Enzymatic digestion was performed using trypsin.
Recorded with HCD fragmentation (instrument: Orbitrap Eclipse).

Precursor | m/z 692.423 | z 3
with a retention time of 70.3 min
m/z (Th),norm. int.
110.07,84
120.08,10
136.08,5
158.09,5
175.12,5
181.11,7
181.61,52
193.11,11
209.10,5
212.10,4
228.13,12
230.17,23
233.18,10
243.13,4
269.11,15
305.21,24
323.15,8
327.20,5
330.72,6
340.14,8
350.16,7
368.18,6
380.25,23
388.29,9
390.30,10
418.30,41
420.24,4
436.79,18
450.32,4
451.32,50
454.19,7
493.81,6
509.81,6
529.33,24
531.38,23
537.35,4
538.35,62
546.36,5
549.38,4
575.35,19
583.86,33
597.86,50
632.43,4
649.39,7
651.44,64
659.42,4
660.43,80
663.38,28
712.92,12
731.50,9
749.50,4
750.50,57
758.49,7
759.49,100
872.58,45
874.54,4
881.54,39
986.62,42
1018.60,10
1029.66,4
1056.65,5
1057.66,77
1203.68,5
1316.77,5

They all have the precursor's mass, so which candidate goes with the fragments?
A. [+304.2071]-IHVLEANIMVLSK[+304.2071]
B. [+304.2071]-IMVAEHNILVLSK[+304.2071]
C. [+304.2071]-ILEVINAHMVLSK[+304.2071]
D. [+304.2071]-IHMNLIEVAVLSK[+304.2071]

Candidate C.

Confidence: near certain, 99%
Peak labels: Imm-H 110.07 | AH-CO internal 181.11 | AH internal 209.10 | IN internal 228.13 | LE internal 243.13 | HM internal 269.11 | tag ion 305.21 | NAH internal 323.15 | VIN internal 327.20 | AHM internal 340.14 | HMV internal 368.18 | a1 390.30 | b1 418.30 | y1 451.32 | NAHM internal 454.19 | y6++ 509.81 | b2 531.38 | y2 538.35 | b8++ 597.86 | a3 632.43 | y3 651.44 | b3 660.43 | b9++ 663.38 | b10++ 712.92 | a4 731.50 | y4 750.50 | b4 759.49 | b5 872.58 | y5 881.54 | b6 986.62 | y6 1018.60 | a7 1029.66 | b7 1057.66 | y8 1203.68 | y9 1316.77